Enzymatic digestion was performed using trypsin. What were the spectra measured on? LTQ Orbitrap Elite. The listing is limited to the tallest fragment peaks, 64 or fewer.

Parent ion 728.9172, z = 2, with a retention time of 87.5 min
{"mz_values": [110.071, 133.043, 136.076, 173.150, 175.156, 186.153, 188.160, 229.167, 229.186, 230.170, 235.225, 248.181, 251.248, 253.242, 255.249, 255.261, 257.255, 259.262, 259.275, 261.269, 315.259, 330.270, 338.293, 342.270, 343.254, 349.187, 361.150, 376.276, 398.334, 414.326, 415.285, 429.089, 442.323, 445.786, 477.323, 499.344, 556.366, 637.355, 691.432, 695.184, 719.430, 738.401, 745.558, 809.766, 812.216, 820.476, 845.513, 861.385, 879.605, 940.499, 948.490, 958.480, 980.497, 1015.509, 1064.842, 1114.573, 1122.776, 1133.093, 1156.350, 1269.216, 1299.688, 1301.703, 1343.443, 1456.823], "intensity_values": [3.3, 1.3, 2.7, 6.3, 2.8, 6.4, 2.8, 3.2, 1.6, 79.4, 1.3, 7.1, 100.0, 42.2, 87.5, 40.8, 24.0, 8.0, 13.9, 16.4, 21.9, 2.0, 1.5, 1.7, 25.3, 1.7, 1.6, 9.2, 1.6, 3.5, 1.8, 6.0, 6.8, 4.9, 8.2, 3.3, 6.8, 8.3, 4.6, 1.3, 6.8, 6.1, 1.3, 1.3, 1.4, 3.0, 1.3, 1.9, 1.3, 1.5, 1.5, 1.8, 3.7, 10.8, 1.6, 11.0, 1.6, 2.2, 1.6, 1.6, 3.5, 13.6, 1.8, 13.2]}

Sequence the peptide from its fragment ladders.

Converting the precursor at m/z 728.9172 (2+) to neutral mass gives 1455.820 Da.

y series | from C-terminus | start H2O + H+ (19.018):
y1 376.276: +357.258 = K(+229.16)
y2 477.323: +101.047 = T
y3 637.355: +160.032 = C(+57.02)
y4 738.401: +101.046 = T
y6 958.480: +220.079 = a gap that may be G + Y (this step gives no order)
y7 1015.509: +57.029 = G
y8 1114.573: +99.064 = V
Taking the last y ion from MH+ leaves 342.25 = L/I with the terminal +229.16

b-ion series, N-terminus onward, starting at 1.007 (a proton):
b1 343.254: +342.247 = L/I with the terminal +229.16
b2 442.323: +99.069 = V
b3 499.344: +57.021 = G
b4 556.366: +57.022 = G
b5 719.430: +163.064 = Y
b6 820.476: +101.046 = T
Gap between the last b ion and the whole peptide (MH+, less water): 618.34 = a stretch that the mass alone does not identify

[TMT6plex]-IVGGYTC[Carbamidomethyl]TK[TMT6plex] is the matched peptide, and its calculated mass is 1455.816 Da. The ladders do not distinguish L from I.

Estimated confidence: near certain, 99%
Assigned peaks: 133.043 (C(cam) immonium); 136.076 (Y immonium); 230.170 (whole tag); 315.259 (a1); 343.254 (b1); 376.276 (y1); 414.326 (a2); 442.323 (b2); 477.323 (y2); 499.344 (b3); 556.366 (b4); 637.355 (y3); 691.432 (a5); 719.430 (b5); 738.401 (y4); 820.476 (b6); 958.480 (y6); 1015.509 (y7); 1114.573 (y8); 1456.823 (precursor)